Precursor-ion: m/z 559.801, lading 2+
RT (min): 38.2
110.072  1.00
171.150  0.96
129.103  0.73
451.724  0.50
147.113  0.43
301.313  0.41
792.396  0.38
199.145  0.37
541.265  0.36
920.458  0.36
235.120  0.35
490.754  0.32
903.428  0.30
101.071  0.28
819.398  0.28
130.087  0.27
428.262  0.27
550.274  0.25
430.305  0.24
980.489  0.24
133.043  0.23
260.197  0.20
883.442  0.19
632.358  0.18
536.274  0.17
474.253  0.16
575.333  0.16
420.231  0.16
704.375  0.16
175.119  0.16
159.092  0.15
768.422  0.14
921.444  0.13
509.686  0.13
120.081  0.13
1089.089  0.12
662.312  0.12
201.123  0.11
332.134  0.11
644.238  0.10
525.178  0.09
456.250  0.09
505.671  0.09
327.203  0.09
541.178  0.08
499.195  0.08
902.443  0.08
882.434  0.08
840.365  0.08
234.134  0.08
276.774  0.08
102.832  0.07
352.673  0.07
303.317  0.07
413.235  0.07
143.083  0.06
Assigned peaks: [(171.150, "a2"), (129.103, "y1-H2O"), (451.724, "y8-H2O^2"), (147.113, "y1"), (792.396, "y7"), (199.145, "b2"), (920.458, "y8"), (903.428, "y8-NH3"), (101.071, "immonium Q"), (130.087, "y1-NH3"), (430.305, "y4"), (133.043, "immonium C(cam)"), (260.197, "y2"), (632.358, "y6"), (327.203, "b3"), (902.443, "y8-H2O")]
Candidate: VVQC(cam)SDLGLK [99%]
Modifications: carbamidomethylation on C4 | Theoretical neutral mass: 1117.5801 Da | Share of listed intensity explained: 44% | Backbone bonds with an ion: 6 of 9 | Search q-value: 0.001 | Organism: Homo sapiens

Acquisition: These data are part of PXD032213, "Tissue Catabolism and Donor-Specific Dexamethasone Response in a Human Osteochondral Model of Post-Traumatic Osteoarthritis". The sample was prepared from Homo sapiens. The sample: material: articular cartilage; clinical group: normal (Collins grade 0-1); treatment: no treatment; time: 21 days culture; medium: low-glucose phenol red-free DMEM. The proteins underwent trypsin digestion. For these measurements the instrument was Q Exactive HF-X and fragmentation was done by HCD.